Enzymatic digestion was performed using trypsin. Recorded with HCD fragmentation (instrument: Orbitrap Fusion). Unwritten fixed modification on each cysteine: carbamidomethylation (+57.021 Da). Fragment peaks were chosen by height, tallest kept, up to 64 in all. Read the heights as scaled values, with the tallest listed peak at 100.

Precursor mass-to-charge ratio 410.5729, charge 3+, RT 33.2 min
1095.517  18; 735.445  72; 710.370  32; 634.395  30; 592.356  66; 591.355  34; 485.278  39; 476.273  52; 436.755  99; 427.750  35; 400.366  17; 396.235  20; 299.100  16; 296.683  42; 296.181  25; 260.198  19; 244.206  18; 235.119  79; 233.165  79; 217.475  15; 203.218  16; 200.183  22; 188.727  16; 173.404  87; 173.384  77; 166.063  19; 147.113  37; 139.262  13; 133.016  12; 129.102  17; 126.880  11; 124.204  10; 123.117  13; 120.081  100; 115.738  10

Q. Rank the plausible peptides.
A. {"LFPHTFGGIIK": "firm"}

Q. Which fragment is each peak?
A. {"147.113": "y1", "260.198": "y2", "634.395": "y6", "735.445": "y7", "436.755": "y8 2+", "485.278": "y9 2+", "129.102": "y1-H2O", "427.750": "y8-H2O 2+", "476.273": "y9-H2O 2+", "233.165": "a2", "235.119": "int. PH", "120.081": "immonium F"}

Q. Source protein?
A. DUF1634 domain-containing protein (FEAC_19260, A0A0D8FT74), residues 72 to 82.

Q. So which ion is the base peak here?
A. The peak at m/z 120.081 is assigned to immonium F, which represents the immonium ion of phenylalanine.

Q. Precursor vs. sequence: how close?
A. m/z calculated: 410.5729. Resulting error: 0.0 ppm.

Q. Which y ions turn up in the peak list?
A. y1, y2, y6, y7, y8 and y9.